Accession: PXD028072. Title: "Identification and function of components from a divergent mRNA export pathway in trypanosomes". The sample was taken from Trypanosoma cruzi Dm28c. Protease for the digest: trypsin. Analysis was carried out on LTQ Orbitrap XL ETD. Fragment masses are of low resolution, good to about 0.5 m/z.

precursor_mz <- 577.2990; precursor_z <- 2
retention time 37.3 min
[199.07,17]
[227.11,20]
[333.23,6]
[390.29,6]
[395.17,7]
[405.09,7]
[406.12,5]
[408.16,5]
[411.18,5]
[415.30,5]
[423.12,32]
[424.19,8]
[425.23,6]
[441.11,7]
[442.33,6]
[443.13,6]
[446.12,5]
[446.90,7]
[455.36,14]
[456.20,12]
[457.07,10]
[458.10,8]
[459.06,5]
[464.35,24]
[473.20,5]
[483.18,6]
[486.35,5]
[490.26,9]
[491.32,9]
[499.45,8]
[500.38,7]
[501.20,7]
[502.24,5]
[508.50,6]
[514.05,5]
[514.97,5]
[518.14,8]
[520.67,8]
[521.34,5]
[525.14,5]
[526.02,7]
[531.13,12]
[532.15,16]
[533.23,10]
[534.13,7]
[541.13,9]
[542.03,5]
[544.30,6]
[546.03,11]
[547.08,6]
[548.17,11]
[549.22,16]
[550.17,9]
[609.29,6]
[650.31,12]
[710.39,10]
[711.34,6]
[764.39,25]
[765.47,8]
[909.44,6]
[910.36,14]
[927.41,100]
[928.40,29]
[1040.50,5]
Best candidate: LLYNTC[+57.0215]IEK
Estimated confidence: very strong
Chemical formula: C51H84N12O16S
Calculated monoisotopic mass: 1152.5849 Da
Precursor mass error: -1.3 ppm
Explained intensity: 46%
Fragment matches:
199.07,a(2)
227.11,b(2)
390.29,b(3)
455.36,y(7)-18(2+)
464.35,y(7)(2+)
486.35,b(4)-18
532.15,y(4)-17
549.22,y(4)
650.31,y(5)
764.39,y(6)
765.47,y(6)+i
909.44,y(7)-18
910.36,y(7)-17
927.41,y(7)
928.40,y(7)+i
1040.50,y(8)